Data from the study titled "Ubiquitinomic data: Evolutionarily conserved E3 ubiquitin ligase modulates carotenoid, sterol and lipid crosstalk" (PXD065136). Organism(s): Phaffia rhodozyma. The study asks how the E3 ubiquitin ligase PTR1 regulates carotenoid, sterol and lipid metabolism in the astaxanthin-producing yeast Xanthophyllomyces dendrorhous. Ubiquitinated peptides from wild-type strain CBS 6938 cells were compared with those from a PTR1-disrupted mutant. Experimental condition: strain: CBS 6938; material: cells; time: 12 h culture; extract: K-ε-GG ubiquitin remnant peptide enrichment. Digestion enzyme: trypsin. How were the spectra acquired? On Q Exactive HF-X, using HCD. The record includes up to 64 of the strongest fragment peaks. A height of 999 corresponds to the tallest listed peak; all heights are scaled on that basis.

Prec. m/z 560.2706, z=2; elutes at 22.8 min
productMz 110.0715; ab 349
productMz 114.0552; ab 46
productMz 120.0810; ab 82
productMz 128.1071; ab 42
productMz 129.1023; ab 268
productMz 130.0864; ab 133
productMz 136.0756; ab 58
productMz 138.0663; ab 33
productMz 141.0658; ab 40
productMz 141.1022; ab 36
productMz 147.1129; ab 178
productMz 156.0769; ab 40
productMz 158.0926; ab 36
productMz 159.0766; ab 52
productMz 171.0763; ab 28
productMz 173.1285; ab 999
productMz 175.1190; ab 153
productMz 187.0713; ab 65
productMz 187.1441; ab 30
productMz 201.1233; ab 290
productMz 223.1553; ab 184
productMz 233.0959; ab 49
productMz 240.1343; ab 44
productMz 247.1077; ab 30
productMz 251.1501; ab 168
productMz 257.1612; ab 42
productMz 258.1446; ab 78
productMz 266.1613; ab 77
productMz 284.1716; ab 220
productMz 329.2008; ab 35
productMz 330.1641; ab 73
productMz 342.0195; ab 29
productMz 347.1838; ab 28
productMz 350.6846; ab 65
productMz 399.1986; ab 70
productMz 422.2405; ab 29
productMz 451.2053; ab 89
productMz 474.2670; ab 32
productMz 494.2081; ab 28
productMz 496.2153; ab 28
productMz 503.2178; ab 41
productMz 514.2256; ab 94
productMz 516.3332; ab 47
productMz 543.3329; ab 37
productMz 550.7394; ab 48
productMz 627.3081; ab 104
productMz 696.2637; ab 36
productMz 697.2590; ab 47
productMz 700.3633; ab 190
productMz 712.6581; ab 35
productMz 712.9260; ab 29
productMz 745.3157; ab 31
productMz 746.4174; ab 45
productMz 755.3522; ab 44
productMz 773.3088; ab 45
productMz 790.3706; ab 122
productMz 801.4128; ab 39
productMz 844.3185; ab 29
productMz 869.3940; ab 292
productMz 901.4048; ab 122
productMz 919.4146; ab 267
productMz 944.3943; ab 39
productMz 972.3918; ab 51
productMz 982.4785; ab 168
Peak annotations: y1 +K 147.11 | y2 +H 284.17 | y3 +D 399.20 | y4 +D 514.23 | y5 +I 627.31 | y6 +Y 790.37 | y7 +E 919.41 | b2 +TV 201.12 | b3 +E 330.16 | y1-H2O 129.10 | y1-NH3 130.09 | y2-H2O 266.16 | y4-H2O 496.22 | y7-H2O 901.40 | y7-H2O 2+ 451.21 | a2 173.13 | immonium H 110.07 | immonium Y 136.08
Best match: TVEYIDDHK
Probability correct: 99%
Modifications: none; Formula: C49H74N12O18; Explained intensity: 56%; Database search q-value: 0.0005; Organism: Phaffia rhodozyma